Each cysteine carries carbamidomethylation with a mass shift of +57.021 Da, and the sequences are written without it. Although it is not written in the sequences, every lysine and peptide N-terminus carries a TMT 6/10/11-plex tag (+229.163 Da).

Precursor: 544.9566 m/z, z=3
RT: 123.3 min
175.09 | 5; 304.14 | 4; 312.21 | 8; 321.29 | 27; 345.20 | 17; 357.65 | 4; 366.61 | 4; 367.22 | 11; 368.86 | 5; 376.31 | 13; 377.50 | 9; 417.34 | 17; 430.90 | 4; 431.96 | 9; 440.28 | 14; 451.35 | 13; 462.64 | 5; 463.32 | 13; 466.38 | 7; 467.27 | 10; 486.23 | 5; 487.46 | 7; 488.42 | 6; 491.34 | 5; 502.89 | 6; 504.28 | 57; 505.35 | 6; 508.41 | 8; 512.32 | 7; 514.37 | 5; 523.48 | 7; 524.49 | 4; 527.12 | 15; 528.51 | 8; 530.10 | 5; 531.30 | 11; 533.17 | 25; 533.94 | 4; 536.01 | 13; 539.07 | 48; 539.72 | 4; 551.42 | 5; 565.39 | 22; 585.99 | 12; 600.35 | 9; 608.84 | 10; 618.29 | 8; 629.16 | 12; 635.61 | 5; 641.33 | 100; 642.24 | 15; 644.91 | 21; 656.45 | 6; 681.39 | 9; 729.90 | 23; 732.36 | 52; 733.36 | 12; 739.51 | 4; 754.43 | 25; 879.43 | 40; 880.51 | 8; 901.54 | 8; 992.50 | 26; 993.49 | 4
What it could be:
  N[Deamidated]SVSNFLHSLER (confident)
Modified residues: deamidation on N1 | Elemental formula: C68[13C]4H114N19[15N]O23 | Theoretical neutral mass: 1631.8470 Da | Precursor mass error: +0.6 ppm | Intensity explained: 69% | Measured neutral mass: 1631.848 Da
Fragment matches:
175.09: y1
304.14: y2
417.34: y3
504.28: y4
641.33: y5
321.29: y5^2
754.43: y6
901.54: y7
451.35: y7^2
508.41: y8^2
644.91: y11^2
345.20: b1
531.30: b3
618.29: b4
732.36: b5
879.43: b6
440.28: b6^2
992.50: b7
565.39: b8^2
608.84: b9^2
729.90: b11^2
486.23: y4-H2O
514.37: b3-NH3
539.07: prec-H2O^3
505.35: y4 isotope
642.24: y5 isotope
733.36: b5 isotope
880.51: b6 isotope
993.49: b7 isotope

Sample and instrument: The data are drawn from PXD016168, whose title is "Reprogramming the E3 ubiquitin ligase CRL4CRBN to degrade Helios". Organism: Homo sapiens. Sample conditions: run type: fraction series; strain: Jurkat; material: cells; health: T-cell acute lymphoblastic leukemia cell line; time: 4 hours; tmt channels: vehicle (DMSO) x3, ALV1 1 µM, ALV2 1 µM; fraction: 2. Digested with trypsin. The peptide ions were fragmented by CID; the mass spectrometer was Orbitrap Fusion Lumos. MS2 resolution: low (0.5 m/z tolerance).